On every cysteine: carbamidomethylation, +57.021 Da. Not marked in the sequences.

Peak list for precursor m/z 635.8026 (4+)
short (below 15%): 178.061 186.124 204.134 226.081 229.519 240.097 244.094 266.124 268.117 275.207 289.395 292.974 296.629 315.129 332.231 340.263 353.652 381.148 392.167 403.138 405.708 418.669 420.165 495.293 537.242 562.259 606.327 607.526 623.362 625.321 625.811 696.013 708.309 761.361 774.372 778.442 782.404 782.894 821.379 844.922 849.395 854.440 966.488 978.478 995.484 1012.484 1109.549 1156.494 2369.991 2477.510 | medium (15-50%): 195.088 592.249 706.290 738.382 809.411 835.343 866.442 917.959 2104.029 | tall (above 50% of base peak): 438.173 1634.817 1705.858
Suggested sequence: GHAGDPGNEAADRLANQGADQYGKK
Match probability: 99%
Alternatives: -
Chemical formula: C104H162N36O39; Calculated mass: 2539.1800 Da; Bonds covered: 17 of 24; Taxon: Candida albicans; Neutral mass: 2539.181 Da; Residues the ladder does not order: G1-H2, D12-Q17
Peak annotations: 275.21 -> y2 | 332.23 -> y3 | 495.29 -> y4 | 623.36 -> y5 | 738.38 -> y6 | 809.41 -> y7 | 866.44 -> y8 | 782.40 -> y14²⁺ | 1634.82 -> y15 | 1705.86 -> y16 | 917.96 -> y17²⁺ | 1109.55 -> y21²⁺ | 195.09 -> b2 | 266.12 -> b3 | 438.17 -> b5 | 268.12 -> b6²⁺ | 592.25 -> b7 | 296.63 -> b7²⁺ | 706.29 -> b8 | 353.65 -> b8²⁺ | 835.34 -> b9 | 606.33 -> y5-NH3 | 849.40 -> y8-NH3 | 844.92 -> y16-NH3²⁺ | 420.17 -> b5-H2O | 708.31 -> b15-NH3²⁺ | 186.12 -> int(GK) | 226.08 -> int(NE-H2O) | 244.09 -> int(NE) | 315.13 -> int(NEA)

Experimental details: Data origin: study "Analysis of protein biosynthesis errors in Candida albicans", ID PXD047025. The material is from Candida albicans. Sample conditions: strain: T0; genotype: wild type; material: cells; medium: YPD; time: exponential phase (OD 1.0-1.5). The peptides come from proteins digested with trypsin. Instrument | Q Exactive.